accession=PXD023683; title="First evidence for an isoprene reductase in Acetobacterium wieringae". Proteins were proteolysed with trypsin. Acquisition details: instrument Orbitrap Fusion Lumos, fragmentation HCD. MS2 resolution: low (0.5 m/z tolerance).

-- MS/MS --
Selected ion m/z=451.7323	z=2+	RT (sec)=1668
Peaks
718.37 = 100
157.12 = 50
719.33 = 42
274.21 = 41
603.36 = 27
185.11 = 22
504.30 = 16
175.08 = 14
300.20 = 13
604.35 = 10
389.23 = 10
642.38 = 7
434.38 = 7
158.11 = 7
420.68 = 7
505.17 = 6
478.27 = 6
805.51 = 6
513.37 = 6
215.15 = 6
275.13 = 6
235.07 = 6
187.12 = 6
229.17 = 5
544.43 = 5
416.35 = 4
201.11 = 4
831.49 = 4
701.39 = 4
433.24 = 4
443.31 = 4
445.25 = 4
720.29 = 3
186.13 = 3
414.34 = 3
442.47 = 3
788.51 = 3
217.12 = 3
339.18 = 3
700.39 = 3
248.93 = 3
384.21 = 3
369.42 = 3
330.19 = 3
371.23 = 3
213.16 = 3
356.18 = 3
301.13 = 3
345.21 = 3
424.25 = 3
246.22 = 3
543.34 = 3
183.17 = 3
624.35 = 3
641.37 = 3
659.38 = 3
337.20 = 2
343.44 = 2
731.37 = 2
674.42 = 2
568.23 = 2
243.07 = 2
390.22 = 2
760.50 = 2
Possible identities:
* ALDVDDVR (prob. 99%)
Modified residues: none | Error: -0.5 ppm | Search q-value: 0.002 | Precursor neutral mass: 901.450 Da | Order not shown by the fragments: none
Peak annotations: 718.37: y(6) | 157.12: a(2) | 719.33: y(6) isotope | 274.21: y(2) | 603.36: y(5) | 185.11: b(2) | 504.30: y(4) | 175.08: y(1) | 300.20: b(3) | 604.35: y(5) isotope | 389.23: y(3) | 505.17: y(4) isotope | 831.49: y(7) | 390.22: y(3) isotope